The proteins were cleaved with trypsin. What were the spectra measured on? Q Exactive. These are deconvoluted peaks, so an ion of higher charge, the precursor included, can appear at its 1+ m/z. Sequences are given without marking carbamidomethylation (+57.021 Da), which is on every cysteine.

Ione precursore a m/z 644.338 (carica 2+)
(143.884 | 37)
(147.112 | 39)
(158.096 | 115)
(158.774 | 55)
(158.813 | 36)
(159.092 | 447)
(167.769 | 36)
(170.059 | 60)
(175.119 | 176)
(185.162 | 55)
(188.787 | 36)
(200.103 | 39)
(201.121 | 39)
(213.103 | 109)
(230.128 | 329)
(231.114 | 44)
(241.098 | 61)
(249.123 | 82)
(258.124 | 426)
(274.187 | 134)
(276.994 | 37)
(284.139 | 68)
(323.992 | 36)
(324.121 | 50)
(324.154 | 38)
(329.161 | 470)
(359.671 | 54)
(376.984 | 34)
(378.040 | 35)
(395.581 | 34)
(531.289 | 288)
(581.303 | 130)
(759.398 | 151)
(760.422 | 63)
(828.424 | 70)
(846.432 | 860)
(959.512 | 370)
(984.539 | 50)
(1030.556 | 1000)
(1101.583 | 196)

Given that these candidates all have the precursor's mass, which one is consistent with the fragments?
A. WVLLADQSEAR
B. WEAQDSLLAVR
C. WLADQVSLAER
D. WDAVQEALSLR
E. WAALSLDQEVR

E fits best.

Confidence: 0.99
What each peak is:
159.092,imm. W
175.119,y1
201.121,int. LS
230.128,a2
258.124,b2
274.187,y2
329.161,b3
531.289,y4
759.398,y6
828.424,y7-H2O
846.432,y7
959.512,y8
1030.556,y9
1101.583,y10